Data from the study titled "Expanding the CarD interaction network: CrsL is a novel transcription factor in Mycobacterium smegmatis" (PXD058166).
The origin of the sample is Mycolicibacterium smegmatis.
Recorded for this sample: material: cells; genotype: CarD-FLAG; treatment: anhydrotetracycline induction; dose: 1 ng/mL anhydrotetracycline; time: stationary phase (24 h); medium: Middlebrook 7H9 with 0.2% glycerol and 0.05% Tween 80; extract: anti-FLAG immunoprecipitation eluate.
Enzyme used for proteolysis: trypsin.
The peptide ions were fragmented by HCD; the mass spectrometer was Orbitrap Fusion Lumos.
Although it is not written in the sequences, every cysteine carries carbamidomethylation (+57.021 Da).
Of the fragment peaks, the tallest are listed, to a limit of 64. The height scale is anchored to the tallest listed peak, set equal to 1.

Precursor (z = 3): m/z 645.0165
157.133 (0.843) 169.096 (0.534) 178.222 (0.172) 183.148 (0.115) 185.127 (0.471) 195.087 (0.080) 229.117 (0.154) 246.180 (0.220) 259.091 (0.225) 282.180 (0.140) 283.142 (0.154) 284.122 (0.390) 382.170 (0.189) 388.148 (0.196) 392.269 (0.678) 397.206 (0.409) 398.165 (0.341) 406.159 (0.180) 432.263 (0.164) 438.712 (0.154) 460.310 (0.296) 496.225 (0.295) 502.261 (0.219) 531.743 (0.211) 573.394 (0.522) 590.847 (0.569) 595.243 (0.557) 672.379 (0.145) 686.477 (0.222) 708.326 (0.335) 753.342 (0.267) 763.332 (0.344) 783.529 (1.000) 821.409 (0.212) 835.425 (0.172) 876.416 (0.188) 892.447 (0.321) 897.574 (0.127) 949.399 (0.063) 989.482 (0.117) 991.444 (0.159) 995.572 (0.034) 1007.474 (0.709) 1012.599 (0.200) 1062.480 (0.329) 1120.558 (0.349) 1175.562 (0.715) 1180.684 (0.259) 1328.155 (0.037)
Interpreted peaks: a2 at 157.133; b2 at 185.127; y2 at 246.180; PAD internal at 284.122; EEF-H2O internal at 388.148; y7^2+ at 392.269; PADN internal at 398.165; EEF internal at 406.159; y4 at 460.310; y5 at 573.394; y11^2+ at 590.847; y12^2+ at 672.379; y6 at 686.477; b6 at 753.342; y7 at 783.529; y8 at 897.574; y9-NH3 at 995.572; y9 at 1012.599; y11 at 1180.684
Possible sequences:
1) ALEEFYPADNPIITIVK (confidence 99%)
Theoretical neutral mass: 1932.0244 Da
Protein: DNA-directed RNA polymerase subunit beta' (rpoC, A0QS66)
Protein positions: 787-803
Organism: Mycolicibacterium smegmatis
Measured neutral mass: 1932.028 Da
Order taken from the database: A1-L2, E3-F5, P7-A8, T14-I15, V16-K17